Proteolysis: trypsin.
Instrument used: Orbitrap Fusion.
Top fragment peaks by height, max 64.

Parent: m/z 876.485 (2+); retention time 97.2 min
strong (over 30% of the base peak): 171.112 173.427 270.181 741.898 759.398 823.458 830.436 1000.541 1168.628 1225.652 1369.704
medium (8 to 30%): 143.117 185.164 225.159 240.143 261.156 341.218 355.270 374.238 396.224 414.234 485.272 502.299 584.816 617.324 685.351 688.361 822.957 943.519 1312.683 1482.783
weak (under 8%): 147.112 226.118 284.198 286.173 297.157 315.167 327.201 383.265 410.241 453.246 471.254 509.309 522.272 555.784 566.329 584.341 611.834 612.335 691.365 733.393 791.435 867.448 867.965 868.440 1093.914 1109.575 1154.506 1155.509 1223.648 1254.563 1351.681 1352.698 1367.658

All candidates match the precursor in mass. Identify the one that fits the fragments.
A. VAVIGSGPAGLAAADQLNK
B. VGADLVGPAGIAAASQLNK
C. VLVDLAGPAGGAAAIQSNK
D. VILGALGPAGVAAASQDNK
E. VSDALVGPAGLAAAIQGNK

It's A: VAVIGSGPAGLAAADQLNK. Ion types: b and y; matched: 23 for A, 5 for B, 2 for C, 5 for D and 3 for E.

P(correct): 99%
Peak labels: a2 at 143.117, y1 at 147.112, b2 at 171.112, internal-GPA at 226.118, y2 at 261.156, b3 at 270.181, internal-AVI at 284.198, internal-IGSG at 315.167, internal-LAAA at 327.201, internal-AVIG at 341.218, a4 at 355.270, y3 at 374.238, b4 at 383.265, internal-PAGLA at 410.241, y4-NH3 at 485.272, y4 at 502.299, b6-H2O at 509.309, b7-H2O at 566.329, b7 at 584.341, y12++ at 584.816, y5 at 617.324, y15++ at 685.351, y6 at 688.361, y16-NH3++ at 733.393, y16++ at 741.898, y7 at 759.398, y17++ at 791.435, y8 at 830.436, p-NH3++ at 867.965, y9 at 943.519, y10 at 1000.541, y12 at 1168.628, y13 at 1225.652, y14 at 1312.683, y15-H2O at 1351.681, y15 at 1369.704, y16 at 1482.783